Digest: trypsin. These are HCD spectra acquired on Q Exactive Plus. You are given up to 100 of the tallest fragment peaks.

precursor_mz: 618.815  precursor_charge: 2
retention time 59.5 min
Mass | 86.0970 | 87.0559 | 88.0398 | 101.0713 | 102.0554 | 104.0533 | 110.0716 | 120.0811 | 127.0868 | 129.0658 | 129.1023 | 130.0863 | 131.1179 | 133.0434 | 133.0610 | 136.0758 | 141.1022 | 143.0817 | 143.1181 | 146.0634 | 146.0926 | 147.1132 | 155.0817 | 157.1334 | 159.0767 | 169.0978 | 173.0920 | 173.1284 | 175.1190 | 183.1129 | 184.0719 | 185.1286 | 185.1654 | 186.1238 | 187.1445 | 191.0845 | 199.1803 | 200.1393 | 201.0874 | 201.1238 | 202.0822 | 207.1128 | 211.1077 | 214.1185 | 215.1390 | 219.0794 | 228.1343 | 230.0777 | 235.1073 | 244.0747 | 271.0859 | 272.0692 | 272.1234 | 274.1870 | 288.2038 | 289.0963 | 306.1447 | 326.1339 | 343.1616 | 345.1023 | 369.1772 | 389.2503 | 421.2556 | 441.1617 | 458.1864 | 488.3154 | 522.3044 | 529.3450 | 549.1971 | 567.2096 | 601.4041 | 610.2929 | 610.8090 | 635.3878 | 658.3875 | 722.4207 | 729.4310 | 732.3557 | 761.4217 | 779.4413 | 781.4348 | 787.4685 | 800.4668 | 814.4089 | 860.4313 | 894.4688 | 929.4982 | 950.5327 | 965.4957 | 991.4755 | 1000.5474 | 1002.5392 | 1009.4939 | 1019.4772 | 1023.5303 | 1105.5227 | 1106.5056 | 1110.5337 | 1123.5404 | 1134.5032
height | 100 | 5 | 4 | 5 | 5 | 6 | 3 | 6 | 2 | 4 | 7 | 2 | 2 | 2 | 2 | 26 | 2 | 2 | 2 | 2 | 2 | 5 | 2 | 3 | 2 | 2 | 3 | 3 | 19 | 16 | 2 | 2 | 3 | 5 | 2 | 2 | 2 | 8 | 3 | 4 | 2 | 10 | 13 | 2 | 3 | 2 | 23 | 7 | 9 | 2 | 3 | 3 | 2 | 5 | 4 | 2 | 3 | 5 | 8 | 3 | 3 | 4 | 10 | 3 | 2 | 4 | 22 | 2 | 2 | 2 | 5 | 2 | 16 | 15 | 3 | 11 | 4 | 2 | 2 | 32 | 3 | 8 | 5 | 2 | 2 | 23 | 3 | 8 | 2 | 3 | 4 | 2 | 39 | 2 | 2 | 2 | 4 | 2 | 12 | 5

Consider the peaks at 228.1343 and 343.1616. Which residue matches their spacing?
Measured gap 115.0273 versus residue mass 115.0269: a match to aspartate (D).

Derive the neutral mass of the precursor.
M = (m/z − 1.00728) × 2 = 1235.615 Da.

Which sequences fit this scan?
LNDDGSLTFVR [99%]

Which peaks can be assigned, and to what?
175.1190 is y1, 274.1870 is y2, 421.2556 is y3, 522.3044 is y4, 635.3878 is y5, 722.4207 is y6, 779.4413 is y7, 894.4688 is y8, 1009.4939 is y9, 1123.5404 is y10, 228.1343 is b2, 343.1616 is b3, 458.1864 is b4, 991.4755 is y9-H2O, 1105.5227 is y10-H2O, 1106.5056 is y10-NH3, 211.1077 is b2-NH3, 326.1339 is b3-NH3, 441.1617 is b4-NH3, 200.1393 is a2, 173.1284 is SL-CO internal, 183.1129 is SL-H2O internal, 187.1445 is LT-CO internal, 201.1238 is SL internal, 202.0822 is ND-CO internal, 215.1390 is LT internal, 230.0777 is ND internal, 345.1023 is NDD internal, 86.0970 is imm. L/I, 87.0559 is imm. N, 88.0398 is imm. D, 120.0811 is imm. F
Likely co-fragmented peptide: QC[+57.0215]YGEIVTLR, 2+, precursor 619.81. Ions: 288.2038 is y2, 289.0963 is b2, 389.2503 is y3, 488.3154 is y4, 601.4041 is y5, 787.4685 is y7, 950.5327 is y8